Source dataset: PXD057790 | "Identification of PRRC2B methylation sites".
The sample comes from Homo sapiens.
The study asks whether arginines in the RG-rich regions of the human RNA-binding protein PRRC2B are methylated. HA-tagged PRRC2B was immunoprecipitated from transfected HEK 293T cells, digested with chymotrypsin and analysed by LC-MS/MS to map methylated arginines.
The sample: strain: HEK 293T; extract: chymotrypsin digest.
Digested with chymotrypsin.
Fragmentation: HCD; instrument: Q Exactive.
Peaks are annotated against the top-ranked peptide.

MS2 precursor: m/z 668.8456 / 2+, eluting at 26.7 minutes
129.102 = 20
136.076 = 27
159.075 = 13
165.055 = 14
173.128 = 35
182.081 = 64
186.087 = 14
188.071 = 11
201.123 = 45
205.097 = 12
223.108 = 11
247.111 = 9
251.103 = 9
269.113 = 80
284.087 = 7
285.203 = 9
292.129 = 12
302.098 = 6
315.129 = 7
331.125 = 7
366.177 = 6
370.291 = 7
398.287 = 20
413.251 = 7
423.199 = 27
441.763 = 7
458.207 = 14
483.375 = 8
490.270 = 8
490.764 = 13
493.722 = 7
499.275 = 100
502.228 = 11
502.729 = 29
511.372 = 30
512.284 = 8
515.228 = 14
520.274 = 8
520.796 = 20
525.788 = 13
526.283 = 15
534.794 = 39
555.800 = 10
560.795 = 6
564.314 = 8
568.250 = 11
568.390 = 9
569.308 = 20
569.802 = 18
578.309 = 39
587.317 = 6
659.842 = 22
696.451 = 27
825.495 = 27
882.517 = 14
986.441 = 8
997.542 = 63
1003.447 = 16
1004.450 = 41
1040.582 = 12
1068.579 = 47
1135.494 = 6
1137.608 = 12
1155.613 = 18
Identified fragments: 182.081 y1, 269.113 y2, 285.203 b2, 398.287 b3, 511.372 b4, 568.390 b5, 696.451 b6, 825.495 b7, 413.251 b7^2, 882.517 b8, 441.763 b8^2, 997.542 b9, 499.275 b9^2, 1068.579 b10, 534.794 b10^2, 1155.613 b11, 578.309 b11^2, 251.103 y2-H2O, 490.270 b9-H2O^2, 490.764 b9-NH3^2, 525.788 b10-H2O^2, 526.283 b10-NH3^2, 1137.608 b11-H2O, 569.308 b11-H2O^2, 569.802 b11-NH3^2, 370.291 a3, 483.375 a4, 1040.582 a10, 659.842 prec-H2O^2, 159.075 int(AS), 186.087 int(GQ), 284.087 int(EGD-H2O), 302.098 int(EGD), 315.129 int(GQE), 331.125 int(GDAS), 136.076 imm. Y
First choice: RKILGQEGDASY
Conf.: 99%
Other possibilities: n/a
Molecular formula: C57H93N17O20
Theoretical neutral mass: 1335.6783 Da
Mass error: -1.2 ppm
Matched intensity: 66%
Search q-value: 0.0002
From protein: Interleukin enhancer-binding factor 2 (ILF2, Q12905)
Residues: 327-338
Protein's organism: Homo sapiens